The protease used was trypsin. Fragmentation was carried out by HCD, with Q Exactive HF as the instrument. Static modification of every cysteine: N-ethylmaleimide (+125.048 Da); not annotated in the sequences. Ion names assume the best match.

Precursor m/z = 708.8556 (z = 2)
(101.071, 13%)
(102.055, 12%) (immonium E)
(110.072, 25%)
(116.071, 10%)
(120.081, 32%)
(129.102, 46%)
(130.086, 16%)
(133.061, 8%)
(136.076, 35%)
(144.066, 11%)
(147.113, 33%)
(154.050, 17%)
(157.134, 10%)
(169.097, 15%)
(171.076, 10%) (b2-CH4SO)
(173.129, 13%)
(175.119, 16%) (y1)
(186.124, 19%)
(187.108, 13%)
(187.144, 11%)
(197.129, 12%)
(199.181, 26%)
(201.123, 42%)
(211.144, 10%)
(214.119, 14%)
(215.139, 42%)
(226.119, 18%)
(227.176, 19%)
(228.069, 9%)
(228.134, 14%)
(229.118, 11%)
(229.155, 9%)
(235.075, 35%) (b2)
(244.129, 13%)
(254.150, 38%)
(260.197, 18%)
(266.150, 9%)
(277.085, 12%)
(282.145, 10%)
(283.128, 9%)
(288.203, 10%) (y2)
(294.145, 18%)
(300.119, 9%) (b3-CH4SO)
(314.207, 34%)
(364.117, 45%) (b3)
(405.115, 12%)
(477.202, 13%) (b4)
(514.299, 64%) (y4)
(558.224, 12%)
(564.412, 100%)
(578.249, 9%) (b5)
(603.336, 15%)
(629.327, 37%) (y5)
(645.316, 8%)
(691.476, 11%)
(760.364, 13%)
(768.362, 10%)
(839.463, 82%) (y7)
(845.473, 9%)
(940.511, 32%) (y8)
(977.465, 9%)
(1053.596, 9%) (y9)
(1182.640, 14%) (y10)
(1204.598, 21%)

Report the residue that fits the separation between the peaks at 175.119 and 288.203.
The gap is 113.084, which matches leucine or isoleucine (L/I), residue mass 113.084.

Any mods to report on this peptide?
Yes, the peptide carries oxidation on M2.

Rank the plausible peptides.
SM(ox)ELTPIDPELR 99%

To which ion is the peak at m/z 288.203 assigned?
It is y2 at m/z 288.203: the last 2 residues (LR), charge 1+.